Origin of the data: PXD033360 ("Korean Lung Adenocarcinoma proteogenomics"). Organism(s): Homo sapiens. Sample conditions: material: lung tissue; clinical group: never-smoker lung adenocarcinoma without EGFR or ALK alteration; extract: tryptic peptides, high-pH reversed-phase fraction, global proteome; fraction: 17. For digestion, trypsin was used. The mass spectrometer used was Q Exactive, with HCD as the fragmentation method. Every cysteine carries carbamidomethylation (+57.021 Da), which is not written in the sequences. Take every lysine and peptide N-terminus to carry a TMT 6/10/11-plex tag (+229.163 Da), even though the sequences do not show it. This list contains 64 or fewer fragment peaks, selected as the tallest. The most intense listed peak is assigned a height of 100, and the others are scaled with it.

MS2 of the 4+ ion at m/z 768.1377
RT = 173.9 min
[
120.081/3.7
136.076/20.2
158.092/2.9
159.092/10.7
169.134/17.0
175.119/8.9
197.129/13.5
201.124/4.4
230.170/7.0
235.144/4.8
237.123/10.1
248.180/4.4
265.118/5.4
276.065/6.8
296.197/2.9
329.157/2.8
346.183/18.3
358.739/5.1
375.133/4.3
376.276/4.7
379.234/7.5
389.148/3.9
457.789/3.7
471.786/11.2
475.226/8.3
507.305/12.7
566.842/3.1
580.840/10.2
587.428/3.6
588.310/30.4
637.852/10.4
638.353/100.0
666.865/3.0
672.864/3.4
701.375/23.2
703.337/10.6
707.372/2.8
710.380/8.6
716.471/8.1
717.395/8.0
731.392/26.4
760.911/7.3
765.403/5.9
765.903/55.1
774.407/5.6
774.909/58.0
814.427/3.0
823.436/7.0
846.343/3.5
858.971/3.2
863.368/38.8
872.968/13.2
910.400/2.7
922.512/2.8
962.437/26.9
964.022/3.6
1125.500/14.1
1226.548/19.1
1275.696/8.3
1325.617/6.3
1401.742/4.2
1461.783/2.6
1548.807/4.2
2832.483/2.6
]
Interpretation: KEPEAFDWSPVVTYVCDLEGNR
Conf.: confident
Modified residues: only the fixed ones; Formula: C132[13C]8H211N31[15N]2O42S; Mass error: -3.3 ppm; Share of listed intensity explained: 84%; From protein: Nicotinamide N-methyltransferase (NNMT, P40261); Observed mass: 3068.522 Da
Peak annotations:
b7^2	638.353
b9^2	774.909
b9-H2O^2	765.903
y7	863.368
y5	588.310
y8	962.437
b8^2	731.392
immonium Y	136.076
y10	1226.548
y3	346.183
int PV-CO	169.134
y9	1125.500
int PV	197.129
b11^2	872.968
b5^2	507.305
b4^2	471.786
immonium W	159.092
y6	703.337
b6^2	580.840
int TY-CO	237.123
y1	175.119
y4	475.226
b7	1275.696
b2	716.471
whole tag	230.170
b10^2	823.436
int CD	276.065
y11	1325.617
int TY	265.118
b2^2	358.739
int VT	201.124
int VCD	375.133
b9	1548.807
int DWS	389.148
immonium F	120.081
b13-H2O^2	964.022
b1	587.428
y7-NH3	846.343
b10-H2O^2	814.427
int PVV	296.197
y1-NH3	158.092
y3-NH3	329.157
b12^2	922.512
b8	1461.783